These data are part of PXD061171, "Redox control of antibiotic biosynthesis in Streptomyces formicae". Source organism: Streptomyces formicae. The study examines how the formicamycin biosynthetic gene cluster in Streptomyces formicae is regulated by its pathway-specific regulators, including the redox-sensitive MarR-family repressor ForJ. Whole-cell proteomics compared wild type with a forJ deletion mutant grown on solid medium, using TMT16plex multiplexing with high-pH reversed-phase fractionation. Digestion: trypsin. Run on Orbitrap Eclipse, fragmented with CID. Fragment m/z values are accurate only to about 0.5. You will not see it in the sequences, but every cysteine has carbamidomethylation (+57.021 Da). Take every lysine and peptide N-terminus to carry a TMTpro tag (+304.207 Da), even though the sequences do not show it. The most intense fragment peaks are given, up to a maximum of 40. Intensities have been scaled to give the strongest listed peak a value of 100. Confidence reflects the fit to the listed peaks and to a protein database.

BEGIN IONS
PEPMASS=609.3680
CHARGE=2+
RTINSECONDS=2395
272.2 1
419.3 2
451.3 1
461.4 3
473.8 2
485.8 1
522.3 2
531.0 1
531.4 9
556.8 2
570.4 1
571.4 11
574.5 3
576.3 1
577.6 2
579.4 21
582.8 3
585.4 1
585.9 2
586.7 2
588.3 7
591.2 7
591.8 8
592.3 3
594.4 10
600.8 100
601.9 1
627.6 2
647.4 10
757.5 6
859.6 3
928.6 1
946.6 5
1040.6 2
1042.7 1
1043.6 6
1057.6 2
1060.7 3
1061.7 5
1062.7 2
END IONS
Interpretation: RGEVLSPR
Certainty: high
Mods: only the fixed ones | Theoretical neutral mass: 1216.7213 Da | Mass error: +0.2 ppm | Intensity explained: 56% | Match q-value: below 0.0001 | Species: Streptomyces formicae | Measured neutral mass: 1216.721 Da
Matched peaks: y2+ at 272.2 | b1+ at 461.4 | y5+ at 571.4 | p-H2O++ at 600.8 | b3+ at 647.4 | y7+ at 757.5 | b5+ at 859.6 | b6+ at 946.6 | b7+ at 1043.6